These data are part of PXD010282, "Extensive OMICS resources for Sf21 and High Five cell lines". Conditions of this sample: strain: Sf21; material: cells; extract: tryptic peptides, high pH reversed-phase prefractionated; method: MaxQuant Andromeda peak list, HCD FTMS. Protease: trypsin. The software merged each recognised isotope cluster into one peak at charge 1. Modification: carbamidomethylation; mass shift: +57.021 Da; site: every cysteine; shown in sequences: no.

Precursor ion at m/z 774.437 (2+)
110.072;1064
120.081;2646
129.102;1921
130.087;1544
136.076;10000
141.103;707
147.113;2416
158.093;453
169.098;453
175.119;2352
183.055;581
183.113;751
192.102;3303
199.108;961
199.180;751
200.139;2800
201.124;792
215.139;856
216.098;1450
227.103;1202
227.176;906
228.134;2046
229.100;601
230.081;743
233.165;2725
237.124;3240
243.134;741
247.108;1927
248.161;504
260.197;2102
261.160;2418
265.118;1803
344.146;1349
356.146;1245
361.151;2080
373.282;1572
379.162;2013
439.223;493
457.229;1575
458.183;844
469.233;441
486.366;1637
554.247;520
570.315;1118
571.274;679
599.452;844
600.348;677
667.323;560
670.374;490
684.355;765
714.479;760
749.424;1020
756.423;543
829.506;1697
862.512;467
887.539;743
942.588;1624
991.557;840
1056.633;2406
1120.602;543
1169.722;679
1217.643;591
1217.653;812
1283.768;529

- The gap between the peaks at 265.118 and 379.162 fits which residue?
  The gap is 114.044, which matches asparagine (N), residue mass 114.043.

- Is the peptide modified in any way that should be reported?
  No, there is none to report.

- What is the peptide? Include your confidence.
  YTNLNLDDILLLK
ID confidence: 99%

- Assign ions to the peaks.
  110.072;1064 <?>
120.081;2646 <?>
129.102;1921 <y1-H2O>
130.087;1544 <y1-NH3>
136.076;10000 <Y immonium>
141.103;707 <?>
147.113;2416 <y1>
158.093;453 <?>
169.098;453 <?>
175.119;2352 <?>
183.055;581 <?>
183.113;751 <?>
192.102;3303 <?>
199.108;961 <?>
199.180;751 <IL-CO internal>
200.139;2800 <NL-CO internal>
201.124;792 <?>
215.139;856 <?>
216.098;1450 <TN internal>
227.103;1202 <?>
227.176;906 <IL internal>
228.134;2046 <NL internal>
229.100;601 <?>
230.081;743 <?>
233.165;2725 <?>
237.124;3240 <a2>
243.134;741 <?>
247.108;1927 <b2-H2O>
248.161;504 <?>
260.197;2102 <y2>
261.160;2418 <?>
265.118;1803 <b2>
344.146;1349 <LDD internal>
356.146;1245 <?>
361.151;2080 <b3-H2O>
373.282;1572 <y3>
379.162;2013 <b3>
439.223;493 <?>
457.229;1575 <LDDI internal>
458.183;844 <?>
469.233;441 <?>
486.366;1637 <y4>
554.247;520 <?>
570.315;1118 <?>
571.274;679 <?>
599.452;844 <y5>
600.348;677 <?>
667.323;560 <?>
670.374;490 <?>
684.355;765 <?>
714.479;760 <y6>
749.424;1020 <?>
756.423;543 <?>
829.506;1697 <y7>
862.512;467 <?>
887.539;743 <?>
942.588;1624 <y8>
991.557;840 <?>
1056.633;2406 <y9>
1120.602;543 <?>
1169.722;679 <y10>
1217.643;591 <?>
1217.653;812 <?>
1283.768;529 <y11>

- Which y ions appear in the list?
  y1, y2, y3, y4, y5, y6, y7, y8, y9, y10 and y11.

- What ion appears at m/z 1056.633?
  The m/z 1056.633 peak is y9, meaning the last 9 residues (NLDDILLLK), charge 1+.

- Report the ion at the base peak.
  Peak at m/z 136.076, assigned Y immonium: the immonium ion of tyrosine.